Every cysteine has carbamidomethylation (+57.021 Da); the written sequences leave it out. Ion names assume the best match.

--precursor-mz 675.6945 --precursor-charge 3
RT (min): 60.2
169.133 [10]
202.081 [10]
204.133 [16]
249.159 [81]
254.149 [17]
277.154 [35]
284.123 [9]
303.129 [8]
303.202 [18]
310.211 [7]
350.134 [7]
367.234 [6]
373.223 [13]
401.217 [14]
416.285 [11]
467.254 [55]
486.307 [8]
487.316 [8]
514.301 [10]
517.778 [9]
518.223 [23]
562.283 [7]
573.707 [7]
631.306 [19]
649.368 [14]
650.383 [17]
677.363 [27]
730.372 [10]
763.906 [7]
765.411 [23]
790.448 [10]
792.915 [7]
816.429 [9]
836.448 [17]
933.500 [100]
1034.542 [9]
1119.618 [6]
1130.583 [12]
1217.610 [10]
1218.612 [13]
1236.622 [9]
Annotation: 204.133 (y2), 303.202 (y3), 416.285 (y4), 650.383 (y6), 765.411 (y7), 836.448 (y8), 933.500 (y9), 467.254 (y9^2+), 1034.542 (y10), 517.778 (y10^2+), 277.154 (b2), 677.363 (b6), 790.448 (b7), 1130.583 (y11-H2O), 1217.610 (y12-H2O), 763.906 (y15-H2O^2+), 792.915 (y16-NH3^2+), 249.159 (a2), 649.368 (a6), 202.081 (SN internal), 254.149 (GPV internal), 284.123 (PAD internal), 303.129 (SNT internal), 310.211 (PVI internal), 350.134 (ADY internal), 367.234 (GPVI internal), 401.217 (FGPV internal), 518.223 (PADYA internal), 631.306 (PADYAI internal), 1218.612 (y12-H2O iso1)
Potential peptides:
  IYFGPVISNTPADYAIVGK, high
Matched intensity: 86%
Cleavages seen: 11 of 18
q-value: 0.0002
Taxon: Mycolicibacterium smegmatis
Neutral mass: 2024.062 Da
Order taken from the database: I1-Y2, F3-V6, S8-N9, Y14-A15, G18-K19

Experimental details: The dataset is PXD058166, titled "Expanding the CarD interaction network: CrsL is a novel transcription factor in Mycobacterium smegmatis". Sample origin: Mycolicibacterium smegmatis. Sample details: material: cells; genotype: wild type (untagged); time: stationary phase (24 h); medium: Middlebrook 7H9 with 0.2% glycerol and 0.05% Tween 80; extract: anti-FLAG immunoprecipitation eluate. Proteins were subjected to digestion with trypsin. Precursors were fragmented using HCD; instrument: Orbitrap Fusion Lumos.